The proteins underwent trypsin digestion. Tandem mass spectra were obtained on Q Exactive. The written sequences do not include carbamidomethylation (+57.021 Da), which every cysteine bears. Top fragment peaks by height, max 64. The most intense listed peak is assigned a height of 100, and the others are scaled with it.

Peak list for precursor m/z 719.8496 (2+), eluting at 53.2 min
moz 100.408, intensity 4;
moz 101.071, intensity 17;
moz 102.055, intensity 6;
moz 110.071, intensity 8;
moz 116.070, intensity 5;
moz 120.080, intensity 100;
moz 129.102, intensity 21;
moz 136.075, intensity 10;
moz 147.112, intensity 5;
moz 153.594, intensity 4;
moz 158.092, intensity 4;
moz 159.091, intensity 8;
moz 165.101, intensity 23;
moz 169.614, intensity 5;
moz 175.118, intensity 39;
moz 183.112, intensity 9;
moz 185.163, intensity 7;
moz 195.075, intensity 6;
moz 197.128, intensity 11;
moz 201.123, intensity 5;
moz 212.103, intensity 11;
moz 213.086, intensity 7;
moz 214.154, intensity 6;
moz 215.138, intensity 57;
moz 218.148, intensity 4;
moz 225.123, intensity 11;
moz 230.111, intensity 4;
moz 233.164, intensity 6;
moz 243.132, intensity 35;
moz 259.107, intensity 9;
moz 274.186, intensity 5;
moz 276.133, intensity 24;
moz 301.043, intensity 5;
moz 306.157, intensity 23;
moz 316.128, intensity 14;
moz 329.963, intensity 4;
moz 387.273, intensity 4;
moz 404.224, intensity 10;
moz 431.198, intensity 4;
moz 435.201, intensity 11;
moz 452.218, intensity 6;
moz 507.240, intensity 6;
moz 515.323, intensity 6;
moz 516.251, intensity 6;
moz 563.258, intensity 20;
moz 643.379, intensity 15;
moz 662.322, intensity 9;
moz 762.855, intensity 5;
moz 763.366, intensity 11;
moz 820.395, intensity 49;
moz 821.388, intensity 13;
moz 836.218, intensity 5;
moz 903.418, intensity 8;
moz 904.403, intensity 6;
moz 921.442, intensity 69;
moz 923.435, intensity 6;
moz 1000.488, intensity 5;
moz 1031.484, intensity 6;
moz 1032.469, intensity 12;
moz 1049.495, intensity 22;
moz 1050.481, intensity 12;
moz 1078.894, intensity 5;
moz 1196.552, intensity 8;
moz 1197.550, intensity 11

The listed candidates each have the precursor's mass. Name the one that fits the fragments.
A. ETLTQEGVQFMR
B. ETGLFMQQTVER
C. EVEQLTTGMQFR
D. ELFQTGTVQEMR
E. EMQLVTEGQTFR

The answer is ELFQTGTVQEMR, option D. In terms of matched b and y ions, the counts are 2 for A, 1 for B, 1 for C, 11 for D and 1 for E.

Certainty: high
Explained peaks: y1 +R at 175.118, y2 +M at 306.157, y3 +E at 435.201, y4 +Q at 563.258, y5 +V at 662.322, y6 +T at 763.366, y7 +G at 820.395, y8 +T at 921.442, y9 +Q at 1049.495, y10 +F at 1196.552, b2 +EL at 243.132, y1-NH3 at 158.092, y8-H2O at 903.418, y8-NH3 at 904.403, y8-H2O(2+) at 452.218, y9-H2O at 1031.484, y9-NH3 at 1032.469, y9-H2O(2+) at 516.251, b2-H2O at 225.123, a1 at 102.055, a2 at 215.138, internal TV-H2O at 183.112, internal TV at 201.123, internal QT-H2O at 212.103, internal QT at 230.111, internal FQ at 276.133, imm(Q) at 101.071, imm(F) at 120.080, y10 isotope at 1197.550